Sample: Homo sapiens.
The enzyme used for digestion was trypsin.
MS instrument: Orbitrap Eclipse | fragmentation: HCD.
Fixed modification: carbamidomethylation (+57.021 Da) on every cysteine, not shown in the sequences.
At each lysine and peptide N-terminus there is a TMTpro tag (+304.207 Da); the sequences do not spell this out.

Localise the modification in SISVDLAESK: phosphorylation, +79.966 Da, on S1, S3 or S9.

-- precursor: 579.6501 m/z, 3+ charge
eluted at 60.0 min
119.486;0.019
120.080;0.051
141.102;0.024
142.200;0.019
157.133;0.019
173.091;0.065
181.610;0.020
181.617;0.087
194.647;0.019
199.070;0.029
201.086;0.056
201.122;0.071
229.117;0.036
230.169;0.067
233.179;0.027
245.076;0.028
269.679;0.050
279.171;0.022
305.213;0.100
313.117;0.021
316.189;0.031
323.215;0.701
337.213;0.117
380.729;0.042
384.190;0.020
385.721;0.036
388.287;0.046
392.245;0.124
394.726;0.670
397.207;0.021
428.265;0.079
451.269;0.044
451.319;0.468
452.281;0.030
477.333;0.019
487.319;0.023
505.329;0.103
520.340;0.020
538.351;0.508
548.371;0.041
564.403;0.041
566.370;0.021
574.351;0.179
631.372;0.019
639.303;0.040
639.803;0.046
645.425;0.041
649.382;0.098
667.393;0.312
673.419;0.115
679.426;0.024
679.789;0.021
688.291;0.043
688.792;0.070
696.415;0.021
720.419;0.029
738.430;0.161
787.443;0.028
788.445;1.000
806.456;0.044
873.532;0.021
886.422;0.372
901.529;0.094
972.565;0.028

The ions b1 at 392.245 and b2 at 505.329 fit S3 and not S1. The signal assigned to y2 at 538.351, y3 at 667.393 and b5 at 886.422 is compatible with S3 and not with S9. Localized to S3: SIS(+79.97)VDLAESK.

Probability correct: 0.99
Fragment ions:
mz,ion
451.319,y1
538.351,y2
269.679,y2²⁺
667.393,y3
738.430,y4
392.245,b1
505.329,b2
886.422,b5
520.340,y2-H2O
649.382,y3-H2O
720.419,y4-H2O
487.319,b2-H2O
574.351,b3-H3PO4
673.419,b4-H3PO4
788.445,b5-H3PO4
901.529,b6-H3PO4
972.565,b7-H3PO4
477.333,a2
173.091,internal-AE-CO
201.086,internal-AE
201.122,internal-DL-CO
229.117,internal-DL
305.213,whole tag